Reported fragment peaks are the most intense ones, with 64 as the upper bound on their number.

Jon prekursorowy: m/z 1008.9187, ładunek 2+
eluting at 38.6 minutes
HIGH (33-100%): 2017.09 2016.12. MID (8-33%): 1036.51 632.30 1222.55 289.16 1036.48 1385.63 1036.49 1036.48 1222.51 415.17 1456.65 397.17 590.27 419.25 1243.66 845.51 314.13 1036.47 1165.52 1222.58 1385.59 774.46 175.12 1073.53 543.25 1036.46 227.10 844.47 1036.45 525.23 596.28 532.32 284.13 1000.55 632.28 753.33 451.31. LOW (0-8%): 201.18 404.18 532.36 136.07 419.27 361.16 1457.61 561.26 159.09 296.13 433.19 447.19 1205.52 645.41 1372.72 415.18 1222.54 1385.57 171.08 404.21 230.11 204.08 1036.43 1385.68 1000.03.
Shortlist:
* [Acetyl]-TTSTQAYGEPWYWDNR, probability 99%
Modifications: acetylation on the N-terminus; Molecular formula: C91H121N23O30; Error: -20.9 ppm; Bond coverage: 10 of 15; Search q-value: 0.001
Ions assigned: 136.07 Y immonium; 175.12 y1; 227.10 b2-H2O; 289.16 y2; 314.13 b3-H2O; 415.18 b4-H2O; 433.19 b4; 543.25 b5-H2O; 561.26 b5; 590.27 y4; 632.28 b6; 753.33 y5; 1036.47 y7; 1165.52 y8; 1205.52 y9-NH3; 1222.54 y9; 1385.59 y10; 1456.65 y11

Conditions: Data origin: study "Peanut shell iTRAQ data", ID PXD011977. The analysed material came from Arachis hypogaea. The sample: run type: fraction series; material: shell; extract: high-pH reversed-phase peptide fraction; itraq channels: mixed treatment conditions. Digestion: trypsin. Source instrument: TripleTOF 5600.